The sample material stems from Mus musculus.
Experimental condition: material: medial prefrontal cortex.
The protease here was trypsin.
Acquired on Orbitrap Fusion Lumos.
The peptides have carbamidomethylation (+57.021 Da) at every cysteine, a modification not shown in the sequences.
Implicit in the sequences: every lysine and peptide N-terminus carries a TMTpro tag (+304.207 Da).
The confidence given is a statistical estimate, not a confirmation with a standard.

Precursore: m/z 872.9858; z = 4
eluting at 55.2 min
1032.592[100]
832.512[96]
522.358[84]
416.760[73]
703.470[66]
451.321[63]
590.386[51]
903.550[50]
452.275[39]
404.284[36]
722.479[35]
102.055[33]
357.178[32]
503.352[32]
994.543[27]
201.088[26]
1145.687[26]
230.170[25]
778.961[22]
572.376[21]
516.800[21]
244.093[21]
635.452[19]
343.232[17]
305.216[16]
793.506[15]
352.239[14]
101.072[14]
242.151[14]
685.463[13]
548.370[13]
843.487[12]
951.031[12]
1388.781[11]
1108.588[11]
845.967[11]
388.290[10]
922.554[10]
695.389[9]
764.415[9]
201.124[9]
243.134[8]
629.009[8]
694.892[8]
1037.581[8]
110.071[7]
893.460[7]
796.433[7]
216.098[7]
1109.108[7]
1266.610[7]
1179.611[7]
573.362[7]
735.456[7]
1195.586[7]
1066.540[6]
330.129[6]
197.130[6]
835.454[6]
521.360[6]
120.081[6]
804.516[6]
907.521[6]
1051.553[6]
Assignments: b7 1032.592 | b5 832.512 | y2 522.358 | b4 703.470 | y1 451.321 | b3 590.386 | b6 903.550 | b1 404.284 | y4 722.479 | Imm-E 102.055 | internal LQD 357.178 | b2 503.352 | y13++ 994.543 | internal EA 201.088 | b8 1145.687 | y9++ 778.961 | b3-H2O 572.376 | internal QD 244.093 | y3 635.452 | cleaved tag 305.216 | y5 793.506 | Imm-Q 101.072 | internal LQ 242.151 | b4-H2O 685.463 | y10++ 843.487 | y12++ 951.031 | b10 1388.781 | y15++ 1108.588 | y6 922.554 | internal ESKD 764.415 | internal SL 201.124 | internal LE 243.134 | y7 1037.581 | internal SQ 216.098 | y8++ 735.456 | internal EAE 330.129 | a5 804.516 | y11++ 907.521
ID: VVSLEAELQDISSQESKDEASLAK
Estimated probability: 0.99
Modifications: only the fixed ones
Chemical formula: C132[13C]21H257N31[15N]6O53
Theoretical neutral mass: 3487.9079 Da
Share of listed intensity explained: 75%
Cleavages seen: 23 of 23
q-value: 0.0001
From protein: Unconventional myosin-XVIIIa (Myo18a, Q9JMH9)
Species: Mus musculus
Residues whose order the peaks leave open: none